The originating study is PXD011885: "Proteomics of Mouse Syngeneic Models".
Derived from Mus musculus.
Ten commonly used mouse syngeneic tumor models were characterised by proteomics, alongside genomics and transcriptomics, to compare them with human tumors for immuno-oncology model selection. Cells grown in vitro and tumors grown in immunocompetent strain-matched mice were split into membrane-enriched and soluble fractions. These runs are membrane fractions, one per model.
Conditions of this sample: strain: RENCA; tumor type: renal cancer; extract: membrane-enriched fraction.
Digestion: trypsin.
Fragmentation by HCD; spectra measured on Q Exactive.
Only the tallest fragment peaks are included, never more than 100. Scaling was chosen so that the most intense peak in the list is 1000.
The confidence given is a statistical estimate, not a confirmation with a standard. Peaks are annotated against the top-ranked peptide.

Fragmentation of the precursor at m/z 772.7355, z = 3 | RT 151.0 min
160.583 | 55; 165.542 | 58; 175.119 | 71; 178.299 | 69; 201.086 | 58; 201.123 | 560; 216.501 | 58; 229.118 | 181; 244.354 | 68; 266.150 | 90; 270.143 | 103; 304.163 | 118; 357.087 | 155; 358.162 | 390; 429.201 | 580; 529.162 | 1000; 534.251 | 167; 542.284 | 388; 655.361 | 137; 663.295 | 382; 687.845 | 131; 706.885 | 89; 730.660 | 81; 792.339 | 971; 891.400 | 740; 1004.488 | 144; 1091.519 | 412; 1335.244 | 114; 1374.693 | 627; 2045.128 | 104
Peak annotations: 175.12 is y1 | 201.09 is EA internal | 201.12 is a2 | 229.12 is b2 | 304.16 is y2 | 358.16 is b3 | 429.20 is b4 | 534.25 is y4 | 542.28 is b5 | 655.36 is b6 | 663.30 is y5 | 687.85 is y12²⁺ | 792.34 is y6 | 891.40 is y7 | 1004.49 is y8 | 1091.52 is y9 | 1374.69 is y12
Peptide: DLEALISSLPSVSLVEETEER - very strong
Modifications: none
Molecular formula: C99H166N24O39
Intensity explained: 75%
Bonds covered: 14 of 20
Observed mass: 2315.185 Da